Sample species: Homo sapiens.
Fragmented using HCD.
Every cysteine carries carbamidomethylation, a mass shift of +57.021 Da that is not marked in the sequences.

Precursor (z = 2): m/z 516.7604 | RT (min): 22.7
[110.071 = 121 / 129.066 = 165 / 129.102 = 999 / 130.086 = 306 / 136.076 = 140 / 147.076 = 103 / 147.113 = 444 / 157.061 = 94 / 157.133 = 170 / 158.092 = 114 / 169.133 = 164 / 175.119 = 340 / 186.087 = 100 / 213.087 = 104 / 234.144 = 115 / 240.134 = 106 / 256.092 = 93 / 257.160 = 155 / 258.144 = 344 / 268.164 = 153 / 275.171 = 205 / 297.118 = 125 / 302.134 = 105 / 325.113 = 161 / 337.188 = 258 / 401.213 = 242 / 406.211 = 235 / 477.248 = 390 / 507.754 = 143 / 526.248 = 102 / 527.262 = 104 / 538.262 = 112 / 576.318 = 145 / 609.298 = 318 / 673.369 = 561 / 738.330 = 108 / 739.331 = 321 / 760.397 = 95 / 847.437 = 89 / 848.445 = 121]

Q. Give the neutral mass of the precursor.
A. M = (m/z − 1.00728) × 2 = 1031.506 Da.

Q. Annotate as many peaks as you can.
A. 147.11 is y1 | 275.17 is y2 | 406.21 is y3 | 477.25 is y4 | 576.32 is y5 | 673.37 is y6 | 337.19 is y6^2 | 760.40 is y7 | 847.44 is y8 | 186.09 is b2 | 129.10 is y1-H2O | 130.09 is y1-NH3 | 257.16 is y2-H2O | 258.14 is y2-NH3 | 256.09 is b3-NH3 | 538.26 is b6-H2O | 609.30 is b7-H2O | 158.09 is a2 | 507.75 is precursor-H2O^2 | 268.16 is internal PVA | 527.26 is internal PVAMQ

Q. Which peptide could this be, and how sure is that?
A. QGSSPVAMQK [99%]